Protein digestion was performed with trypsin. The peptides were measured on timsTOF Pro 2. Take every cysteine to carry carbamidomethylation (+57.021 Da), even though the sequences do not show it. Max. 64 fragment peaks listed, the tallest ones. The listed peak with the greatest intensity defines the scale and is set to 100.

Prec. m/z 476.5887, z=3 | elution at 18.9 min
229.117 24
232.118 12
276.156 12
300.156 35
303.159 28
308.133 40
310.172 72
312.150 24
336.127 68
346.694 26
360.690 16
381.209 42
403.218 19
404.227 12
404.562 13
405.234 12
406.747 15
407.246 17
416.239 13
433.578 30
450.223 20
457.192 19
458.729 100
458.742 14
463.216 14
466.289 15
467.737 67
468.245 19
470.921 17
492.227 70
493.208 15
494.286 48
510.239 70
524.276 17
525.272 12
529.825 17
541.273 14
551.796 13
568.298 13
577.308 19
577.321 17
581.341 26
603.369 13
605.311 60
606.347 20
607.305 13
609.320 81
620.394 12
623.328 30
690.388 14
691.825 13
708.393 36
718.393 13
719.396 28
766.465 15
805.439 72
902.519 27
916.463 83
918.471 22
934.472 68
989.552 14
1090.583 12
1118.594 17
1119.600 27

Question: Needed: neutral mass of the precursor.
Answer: 1426.744 Da = 3 × (m/z − 1.00728).

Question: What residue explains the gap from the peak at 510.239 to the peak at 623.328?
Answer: The gap amounts to 113.089; the matching residue is leucine or isoleucine (L/I) at residue mass 113.084.

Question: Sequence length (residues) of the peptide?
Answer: It contains 12 residues.

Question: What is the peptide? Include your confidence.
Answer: {"ESHRLPVEVAYK": "99%"}

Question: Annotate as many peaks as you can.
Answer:
* 310.17 = y2
* 381.21 = y3
* 609.32 = y5
* 708.39 = y6
* 805.44 = y7
* 403.22 = y7++
* 606.35 = y10++
* 404.56 = y10+++
* 433.58 = y11+++
* 510.24 = b4
* 623.33 = b5
* 360.69 = b6++
* 524.28 = b9++
* 1118.59 = b10
* 690.39 = y6-H2O
* 336.13 = b3-H2O
* 492.23 = b4-H2O
* 493.21 = b4-NH3
* 605.31 = b5-H2O
* 303.16 = b5-H2O++
* 470.92 = precursor-NH3+++
* 229.12 = internal VE
* 300.16 = internal EVA
* 407.25 = internal HRL
* 463.22 = internal EVAY